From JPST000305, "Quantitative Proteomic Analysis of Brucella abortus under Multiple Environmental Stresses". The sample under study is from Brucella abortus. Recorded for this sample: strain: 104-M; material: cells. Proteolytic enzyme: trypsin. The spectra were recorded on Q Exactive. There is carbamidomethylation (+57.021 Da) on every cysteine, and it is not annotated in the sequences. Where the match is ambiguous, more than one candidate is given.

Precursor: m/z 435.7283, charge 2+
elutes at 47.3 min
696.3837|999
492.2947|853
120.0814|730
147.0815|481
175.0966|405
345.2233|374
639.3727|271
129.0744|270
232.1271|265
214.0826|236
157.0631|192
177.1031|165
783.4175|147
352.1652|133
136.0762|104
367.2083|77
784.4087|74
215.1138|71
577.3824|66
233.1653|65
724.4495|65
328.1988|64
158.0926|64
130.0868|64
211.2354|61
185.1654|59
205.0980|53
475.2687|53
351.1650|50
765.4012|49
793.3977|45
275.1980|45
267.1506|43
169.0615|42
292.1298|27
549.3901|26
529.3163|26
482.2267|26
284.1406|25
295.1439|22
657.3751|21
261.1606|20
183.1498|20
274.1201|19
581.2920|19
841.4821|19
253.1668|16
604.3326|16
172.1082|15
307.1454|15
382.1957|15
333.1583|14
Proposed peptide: SSGFFLGR
Est. probability: 0.99
Molecular formula: C40H59N11O11
Protein: Probable septum site-determining protein MinC (minC, Q577D3)
Position in protein: 48-55
Fragment annotation: 120.08 -> F immonium, 157.06 -> b2-18, 158.09 -> y1-17, 177.10 -> int GF-28, 205.10 -> int GF, 214.08 -> b3-18, 215.11 -> y2-17, 233.17 -> int FL-28, 261.16 -> int FL, 267.15 -> int FF-28, 274.12 -> int SGF-18, 292.13 -> int SGF, 295.14 -> int FF, 328.20 -> y3-17, 345.22 -> y3, 352.17 -> int GFF, 475.27 -> y4-17, 492.29 -> y4, 639.37 -> y5, 696.38 -> y6, 765.40 -> y7-18, 783.42 -> y7